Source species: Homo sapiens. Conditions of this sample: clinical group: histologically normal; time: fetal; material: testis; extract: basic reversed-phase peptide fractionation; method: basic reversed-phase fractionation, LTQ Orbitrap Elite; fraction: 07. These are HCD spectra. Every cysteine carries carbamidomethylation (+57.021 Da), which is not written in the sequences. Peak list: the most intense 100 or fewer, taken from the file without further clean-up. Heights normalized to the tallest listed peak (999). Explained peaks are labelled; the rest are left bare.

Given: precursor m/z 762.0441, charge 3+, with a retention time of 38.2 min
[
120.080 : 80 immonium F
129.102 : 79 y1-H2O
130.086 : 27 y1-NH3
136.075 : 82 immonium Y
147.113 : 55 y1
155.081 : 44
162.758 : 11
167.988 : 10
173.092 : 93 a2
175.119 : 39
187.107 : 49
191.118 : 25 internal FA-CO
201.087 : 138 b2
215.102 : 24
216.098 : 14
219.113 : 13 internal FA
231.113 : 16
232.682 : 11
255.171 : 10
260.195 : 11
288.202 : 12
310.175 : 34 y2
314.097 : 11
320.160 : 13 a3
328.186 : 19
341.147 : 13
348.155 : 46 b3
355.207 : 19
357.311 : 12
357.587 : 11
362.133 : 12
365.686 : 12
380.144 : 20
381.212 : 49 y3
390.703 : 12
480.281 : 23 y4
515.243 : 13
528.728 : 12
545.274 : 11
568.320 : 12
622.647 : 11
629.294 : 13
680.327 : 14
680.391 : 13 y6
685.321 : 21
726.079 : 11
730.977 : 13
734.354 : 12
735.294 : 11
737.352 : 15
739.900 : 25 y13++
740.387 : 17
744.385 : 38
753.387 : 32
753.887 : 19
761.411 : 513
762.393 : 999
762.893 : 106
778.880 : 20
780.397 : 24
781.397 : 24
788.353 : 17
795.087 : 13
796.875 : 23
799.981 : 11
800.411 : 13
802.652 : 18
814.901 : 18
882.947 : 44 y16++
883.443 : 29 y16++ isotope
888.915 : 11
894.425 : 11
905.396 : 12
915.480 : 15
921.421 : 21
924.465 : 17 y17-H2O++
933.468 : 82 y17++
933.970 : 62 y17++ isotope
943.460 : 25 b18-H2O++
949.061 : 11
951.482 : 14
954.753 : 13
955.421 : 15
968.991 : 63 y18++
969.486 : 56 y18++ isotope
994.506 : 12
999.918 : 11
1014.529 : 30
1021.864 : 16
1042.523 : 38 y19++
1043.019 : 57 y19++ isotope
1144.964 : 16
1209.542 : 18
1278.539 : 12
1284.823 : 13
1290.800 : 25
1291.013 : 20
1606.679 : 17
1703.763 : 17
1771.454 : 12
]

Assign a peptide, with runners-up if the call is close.
AEFATGNDRKEAAENSLVAYK [secure]

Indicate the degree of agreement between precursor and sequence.
The calculated value is m/z 762.0450, and the resulting error is -1.2 ppm.